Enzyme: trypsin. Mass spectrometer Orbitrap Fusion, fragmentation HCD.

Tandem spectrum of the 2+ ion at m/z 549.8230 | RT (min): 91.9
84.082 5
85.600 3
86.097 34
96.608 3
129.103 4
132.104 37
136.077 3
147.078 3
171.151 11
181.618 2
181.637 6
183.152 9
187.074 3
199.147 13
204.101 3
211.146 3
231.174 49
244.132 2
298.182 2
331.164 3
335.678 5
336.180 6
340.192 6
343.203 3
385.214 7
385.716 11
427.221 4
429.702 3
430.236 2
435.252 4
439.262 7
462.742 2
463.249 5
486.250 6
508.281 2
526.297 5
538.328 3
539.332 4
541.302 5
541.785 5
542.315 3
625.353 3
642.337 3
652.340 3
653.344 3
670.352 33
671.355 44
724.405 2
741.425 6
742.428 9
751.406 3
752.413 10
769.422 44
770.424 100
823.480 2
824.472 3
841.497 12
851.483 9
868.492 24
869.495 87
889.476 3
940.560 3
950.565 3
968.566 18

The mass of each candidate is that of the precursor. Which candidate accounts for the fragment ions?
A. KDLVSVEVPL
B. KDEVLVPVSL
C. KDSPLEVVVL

Choice C, KDSPLEVVVL.

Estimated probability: 0.99
Fragment annotation: 132.10: y(1)+ +L, 231.17: y(2)+ +V, 244.13: b(2)+ +KD, 331.16: b(3)+ +S, 541.30: b(5)+ +PL, 670.35: b(6)+ +E, 335.68: b(6)++, 769.42: b(7)+ +V, 385.21: b(7)++, 868.49: b(8)+ +V, 652.34: b(6)-H2O+, 751.41: b(7)-H2O+, 741.43: a(7)+, 298.18: internal SPL, 340.19: internal PLE, 427.22: internal SPLE, 439.26: internal PLEV, 538.33: internal PLEVV, 84.08: imm K-NH3, 86.10: imm L/I